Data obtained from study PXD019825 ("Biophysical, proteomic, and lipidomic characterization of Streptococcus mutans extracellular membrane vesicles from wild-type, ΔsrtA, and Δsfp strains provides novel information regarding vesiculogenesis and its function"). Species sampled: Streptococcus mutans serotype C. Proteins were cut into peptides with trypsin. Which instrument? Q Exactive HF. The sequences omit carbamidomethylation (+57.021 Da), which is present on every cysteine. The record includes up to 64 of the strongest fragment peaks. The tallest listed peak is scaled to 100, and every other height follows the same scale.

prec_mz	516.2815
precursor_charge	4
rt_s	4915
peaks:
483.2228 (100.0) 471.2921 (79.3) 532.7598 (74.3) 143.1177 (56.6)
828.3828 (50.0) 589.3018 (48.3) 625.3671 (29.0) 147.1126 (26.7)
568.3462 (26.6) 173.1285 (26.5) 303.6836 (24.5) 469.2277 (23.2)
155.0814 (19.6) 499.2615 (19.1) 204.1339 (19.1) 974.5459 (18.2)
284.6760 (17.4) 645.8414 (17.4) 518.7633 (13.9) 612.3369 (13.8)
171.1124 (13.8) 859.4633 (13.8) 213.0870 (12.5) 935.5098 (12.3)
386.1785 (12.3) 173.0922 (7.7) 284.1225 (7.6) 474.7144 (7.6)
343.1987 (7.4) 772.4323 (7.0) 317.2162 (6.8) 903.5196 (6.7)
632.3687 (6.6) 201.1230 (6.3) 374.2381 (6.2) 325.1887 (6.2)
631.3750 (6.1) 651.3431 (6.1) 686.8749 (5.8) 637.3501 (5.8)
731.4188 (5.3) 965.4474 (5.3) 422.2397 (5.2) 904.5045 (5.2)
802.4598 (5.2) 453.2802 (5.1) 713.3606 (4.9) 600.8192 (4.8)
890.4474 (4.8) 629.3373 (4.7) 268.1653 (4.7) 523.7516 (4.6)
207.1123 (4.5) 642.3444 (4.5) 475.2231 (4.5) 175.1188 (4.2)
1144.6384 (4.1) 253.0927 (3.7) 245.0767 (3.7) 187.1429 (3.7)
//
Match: QRDEALDHVLLFGPPGLGK
Match probability: 99%
Mods: none | Theoretical neutral mass: 2061.1007 Da | Mass error: -1.9 ppm | Matched intensity: 67% | Bonds covered: 13 of 18 | Protein match: Holliday junction branch migration complex subunit RuvB (ruvB, Q8DWI4) | Protein's organism: Streptococcus mutans | Stretches of unproven order: Q1-L6
Annotated peaks:
147.1126: y1 +K
204.1339: y2 +G
317.2162: y3 +L
374.2381: y4 +G
471.2921: y5 +P
568.3462: y6 +P
284.6760: y6^2
625.3671: y7 +G
772.4323: y8 +F
713.3606: b6
828.3828: b7 +D
965.4474: b8 +H
483.2228: b8^2
532.7598: b9^2 +V
589.3018: b10^2 +L
645.8414: b11^2 +L
474.7144: b8-NH3^2
523.7516: b9-H2O^2
143.1177: int(GL-CO)
155.0814: int(GP)
171.1124: int(GL)
245.0767: int(DE)
253.0927: int(DH)
268.1653: int(PGL)
325.1887: int(PGLG)
422.2397: int(PPGLG)